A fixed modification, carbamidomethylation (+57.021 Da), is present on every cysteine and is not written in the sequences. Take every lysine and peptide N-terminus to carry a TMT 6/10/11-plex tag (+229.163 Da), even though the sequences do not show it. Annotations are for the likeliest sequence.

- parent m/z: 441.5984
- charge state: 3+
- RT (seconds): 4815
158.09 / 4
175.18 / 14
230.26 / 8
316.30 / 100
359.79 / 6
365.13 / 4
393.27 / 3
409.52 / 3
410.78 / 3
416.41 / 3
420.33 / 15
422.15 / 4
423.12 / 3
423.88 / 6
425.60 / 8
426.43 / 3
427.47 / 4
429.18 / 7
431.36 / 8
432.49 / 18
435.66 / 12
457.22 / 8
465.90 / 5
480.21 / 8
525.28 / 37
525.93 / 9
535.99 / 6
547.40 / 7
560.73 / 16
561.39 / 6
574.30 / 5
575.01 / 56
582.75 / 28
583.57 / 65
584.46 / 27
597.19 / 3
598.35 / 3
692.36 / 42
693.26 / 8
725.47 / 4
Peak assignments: y1-NH3 (158.09); y1 (175.18); y3++ (316.30); b1 (393.27); p-H2O+++ (435.66); y6++ (465.90); b2 (480.21); b5++ (525.28); b6++ (575.01); b4 (692.36); b4 isotope (693.26)
First choice: YSPDKVR (high)
Modifications: only the fixed ones | Calculated mass: 1321.7760 Da | Precursor error: -2.0 ppm | Bond coverage: 5 of 6 | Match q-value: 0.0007 | Species: Rattus norvegicus | Cleavage: one end was not made by the enzyme | Stretches of unproven order: P3-D4

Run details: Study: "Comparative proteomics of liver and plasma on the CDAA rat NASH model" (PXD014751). The sample originates from Rattus norvegicus. Conditions of this sample: strain: Han Wistar (RjHan:WI); time: 12 weeks on diet; diet: CDAA and CSAA animals mixed in one TMT plex. The protein sample was treated with trypsin for digestion. MS/MS on Orbitrap Fusion Lumos, fragmentation by CID. Expect fragment mass errors of up to 0.5 m/z.